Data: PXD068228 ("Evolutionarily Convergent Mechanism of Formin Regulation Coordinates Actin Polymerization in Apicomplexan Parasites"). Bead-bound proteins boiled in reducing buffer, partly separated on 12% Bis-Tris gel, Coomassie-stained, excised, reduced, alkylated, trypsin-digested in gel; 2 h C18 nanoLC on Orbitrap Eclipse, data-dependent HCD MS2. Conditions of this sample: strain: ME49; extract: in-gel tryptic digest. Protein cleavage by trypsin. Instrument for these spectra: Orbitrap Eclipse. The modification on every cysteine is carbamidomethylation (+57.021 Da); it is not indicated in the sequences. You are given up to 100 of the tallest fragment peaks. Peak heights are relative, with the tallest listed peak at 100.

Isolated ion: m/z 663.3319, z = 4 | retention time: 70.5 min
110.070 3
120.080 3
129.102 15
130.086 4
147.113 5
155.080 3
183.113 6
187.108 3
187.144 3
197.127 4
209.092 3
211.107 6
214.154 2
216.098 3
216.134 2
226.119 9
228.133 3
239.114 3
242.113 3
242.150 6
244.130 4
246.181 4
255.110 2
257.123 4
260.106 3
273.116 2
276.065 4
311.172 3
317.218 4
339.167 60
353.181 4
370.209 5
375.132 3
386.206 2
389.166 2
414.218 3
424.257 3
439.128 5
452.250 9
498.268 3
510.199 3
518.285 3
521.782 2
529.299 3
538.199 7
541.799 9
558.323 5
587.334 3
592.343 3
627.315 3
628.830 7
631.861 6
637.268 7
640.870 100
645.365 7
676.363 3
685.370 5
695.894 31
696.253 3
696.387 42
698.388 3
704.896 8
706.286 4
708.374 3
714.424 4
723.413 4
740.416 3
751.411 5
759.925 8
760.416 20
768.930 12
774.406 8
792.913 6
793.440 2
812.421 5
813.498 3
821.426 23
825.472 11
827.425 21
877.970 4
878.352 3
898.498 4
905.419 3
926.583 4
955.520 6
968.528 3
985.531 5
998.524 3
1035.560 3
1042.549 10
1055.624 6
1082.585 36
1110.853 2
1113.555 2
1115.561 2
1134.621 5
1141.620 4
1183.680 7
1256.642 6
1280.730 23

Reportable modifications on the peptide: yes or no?
No, there is none to report.

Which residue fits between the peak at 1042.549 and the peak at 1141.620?
The gap is 99.071, which matches valine (V), residue mass 99.068.

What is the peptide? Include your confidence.
VCDYVSATIGSQIDVSKPSNPDAVK (99%)

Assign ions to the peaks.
{"821.426": "y16(2+)", "827.425": "y8", "129.102": "y1-18", "1042.549": "y10", "628.830": "y12(2+)", "538.199": "b4", "637.268": "b5", "1256.642": "y12", "955.520": "y9", "792.913": "y15(2+)", "147.113": "y1", "685.370": "y13(2+)", "812.421": "y16-18(2+)", "877.970": "y17(2+)", "246.181": "y2", "317.218": "y3", "706.286": "b6-18", "130.086": "y1-17", "1141.620": "y11", "375.132": "b3", "529.299": "y5", "998.524": "y20-18(2+)", "260.106": "b2", "414.218": "y8(2+)", "676.363": "y13-18(2+)", "510.199": "a4", "521.782": "y10(2+)"}

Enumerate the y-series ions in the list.
y1, y2, y3, y5, y8, y9, y10, y11, y12, y13, y15, y16 and y17.